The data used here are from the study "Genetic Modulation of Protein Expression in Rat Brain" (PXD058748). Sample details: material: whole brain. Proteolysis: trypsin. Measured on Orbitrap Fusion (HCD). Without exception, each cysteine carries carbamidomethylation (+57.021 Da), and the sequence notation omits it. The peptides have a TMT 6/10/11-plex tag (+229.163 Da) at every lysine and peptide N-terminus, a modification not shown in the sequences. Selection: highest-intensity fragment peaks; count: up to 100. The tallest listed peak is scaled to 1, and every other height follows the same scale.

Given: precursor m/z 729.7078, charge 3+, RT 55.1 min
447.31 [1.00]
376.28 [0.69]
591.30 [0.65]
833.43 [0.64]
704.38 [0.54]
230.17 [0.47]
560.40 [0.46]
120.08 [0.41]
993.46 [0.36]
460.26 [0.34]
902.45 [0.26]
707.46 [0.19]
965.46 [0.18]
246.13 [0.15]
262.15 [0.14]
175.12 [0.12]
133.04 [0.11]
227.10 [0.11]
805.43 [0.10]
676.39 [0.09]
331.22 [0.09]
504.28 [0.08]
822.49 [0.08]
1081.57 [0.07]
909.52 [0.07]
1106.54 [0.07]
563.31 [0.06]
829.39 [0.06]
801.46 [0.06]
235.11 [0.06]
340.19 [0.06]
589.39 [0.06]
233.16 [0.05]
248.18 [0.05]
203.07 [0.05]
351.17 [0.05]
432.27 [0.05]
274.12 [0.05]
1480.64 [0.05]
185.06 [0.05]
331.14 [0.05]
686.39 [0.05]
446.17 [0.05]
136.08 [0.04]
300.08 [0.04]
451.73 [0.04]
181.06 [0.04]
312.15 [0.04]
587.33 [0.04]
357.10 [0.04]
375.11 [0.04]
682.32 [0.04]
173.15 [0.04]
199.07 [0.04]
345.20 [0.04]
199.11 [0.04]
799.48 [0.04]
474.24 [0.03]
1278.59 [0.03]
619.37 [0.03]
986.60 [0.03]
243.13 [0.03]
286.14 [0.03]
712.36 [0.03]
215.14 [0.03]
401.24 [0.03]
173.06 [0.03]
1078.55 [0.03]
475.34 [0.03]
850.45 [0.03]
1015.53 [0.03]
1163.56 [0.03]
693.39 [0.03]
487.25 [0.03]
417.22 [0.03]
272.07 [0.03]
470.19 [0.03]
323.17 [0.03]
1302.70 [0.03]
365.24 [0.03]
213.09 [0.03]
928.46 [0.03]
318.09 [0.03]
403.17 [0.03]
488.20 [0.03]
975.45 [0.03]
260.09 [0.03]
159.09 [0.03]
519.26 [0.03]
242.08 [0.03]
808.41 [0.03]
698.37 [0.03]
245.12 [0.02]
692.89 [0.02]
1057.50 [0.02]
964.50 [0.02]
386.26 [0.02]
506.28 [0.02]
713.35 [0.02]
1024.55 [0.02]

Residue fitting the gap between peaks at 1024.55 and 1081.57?
The interval measures 57.02 and matches glycine (G), residue mass 57.02.

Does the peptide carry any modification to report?
No modifications to list.

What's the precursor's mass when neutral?
Taking the proton mass 1.00728 off the m/z and then multiplying by 3 gives 2186.102 Da.

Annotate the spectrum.
y1 +K = 376.28; y2 +A = 447.31; y3 +L = 560.40; y4 +F = 707.46; y5 +D = 822.49; y6 +S = 909.52; y7 +D = 1024.55; y8 +G = 1081.57; b1 +T = 331.22; b2 +E = 460.26; b3 +M = 591.30; b4 +L = 704.38; b5 +E = 833.43; b6 +C = 993.46; b7 +L = 1106.54; b8 +G = 1163.56; b9 +D = 1278.59; b11 +SD = 1480.64; b6-H2O = 975.45; a2 = 432.27; a3 = 563.31; a4 = 676.39; a5 = 805.43; a6 = 965.46; a7 = 1078.55; internal GD = 173.06; internal DS-H2O = 185.06; internal DS = 203.07; internal LE-CO = 215.14; internal GDS-H2O = 242.08; internal LE = 243.13; internal CL-CO = 246.13; internal GDS = 260.09; internal CL = 274.12; internal LGD = 286.14; internal DSD-H2O = 300.08; internal DSD = 318.09; internal CLG = 331.14; internal GDSD = 375.11; internal LEC = 403.17; internal CLGD = 446.17; imm. F = 120.08; imm. C(cam) = 133.04; intact tag = 230.17

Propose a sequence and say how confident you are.
TEMLECLGDSDFLAK [confident, 99%]
Probably mixed in: EDLVLPEFLR/2 at m/z 730.42, with y1 = 175.12; b2 = 474.24; b3 = 587.33; b4 = 686.39; b5 = 799.48; y8 = 986.60